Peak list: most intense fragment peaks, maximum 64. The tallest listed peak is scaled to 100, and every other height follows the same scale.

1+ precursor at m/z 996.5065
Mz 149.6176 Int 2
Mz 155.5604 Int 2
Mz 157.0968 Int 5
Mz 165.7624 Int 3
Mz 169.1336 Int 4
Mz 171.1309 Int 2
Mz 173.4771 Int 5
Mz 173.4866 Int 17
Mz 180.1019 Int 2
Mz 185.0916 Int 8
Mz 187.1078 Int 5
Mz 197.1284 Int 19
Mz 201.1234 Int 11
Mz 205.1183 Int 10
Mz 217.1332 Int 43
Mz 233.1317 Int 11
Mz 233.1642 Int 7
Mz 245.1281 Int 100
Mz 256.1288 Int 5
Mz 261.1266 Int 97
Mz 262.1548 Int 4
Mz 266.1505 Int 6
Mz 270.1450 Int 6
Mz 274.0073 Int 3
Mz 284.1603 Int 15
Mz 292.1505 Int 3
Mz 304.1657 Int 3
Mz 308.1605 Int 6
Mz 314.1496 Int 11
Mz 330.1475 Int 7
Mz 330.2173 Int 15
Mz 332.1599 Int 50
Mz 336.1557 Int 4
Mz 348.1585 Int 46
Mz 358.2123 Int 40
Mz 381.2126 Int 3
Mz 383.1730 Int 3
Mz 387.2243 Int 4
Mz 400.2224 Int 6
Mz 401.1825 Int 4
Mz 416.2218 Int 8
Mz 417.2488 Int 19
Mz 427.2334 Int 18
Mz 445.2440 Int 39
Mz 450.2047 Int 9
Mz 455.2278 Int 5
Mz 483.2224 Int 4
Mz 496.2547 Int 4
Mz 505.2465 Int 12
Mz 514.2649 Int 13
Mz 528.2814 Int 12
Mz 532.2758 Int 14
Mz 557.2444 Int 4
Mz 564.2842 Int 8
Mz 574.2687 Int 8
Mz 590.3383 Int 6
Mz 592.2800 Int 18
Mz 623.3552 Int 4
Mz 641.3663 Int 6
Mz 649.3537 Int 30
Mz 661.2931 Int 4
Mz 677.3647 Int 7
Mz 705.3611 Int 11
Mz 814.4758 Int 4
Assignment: M[+15.9949]LSPFISSV
Certainty: very high
Formula: C45H73N9O14S; Calculated monoisotopic mass: 995.4998 Da; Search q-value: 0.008; Precursor neutral mass: 995.499 Da; Residues the ladder does not order: M1-L2, P4-F5, S8-V9
Fragment assignments:
  187.1078 y(2)-H2O
  197.1284 b(2)-CH4SO
  205.1183 y(2)
  233.1317 a(2)
  261.1266 b(2)
  284.1603 b(3)-CH4SO
  292.1505 y(3)
  314.1496 internal SPF-H2O
  332.1599 internal SPF
  348.1585 b(3)
  358.2123 internal PFI
  381.2126 b(4)-CH4SO
  387.2243 y(4)-H2O
  445.2440 internal LSPF
  528.2814 b(5)-CH4SO
  532.2758 internal PFISS
  564.2842 a(5)
  574.2687 b(5)-H2O
  592.2800 b(5)
  641.3663 b(6)-CH4SO
  649.3537 y(6)
  677.3647 a(6)
  705.3611 b(6)

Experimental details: organism=Homo sapiens. The sample: run type: fraction series; strain: SK-N-MC expressing HLA-A*02:01; material: cells; health: Ewing sarcoma; treatment: untreated; extract: HLA class I peptides (bb7.2 immunoprecipitation); fraction: 8. Which protease was used? None; the peptides were measured undigested. Which instrument? Orbitrap Fusion.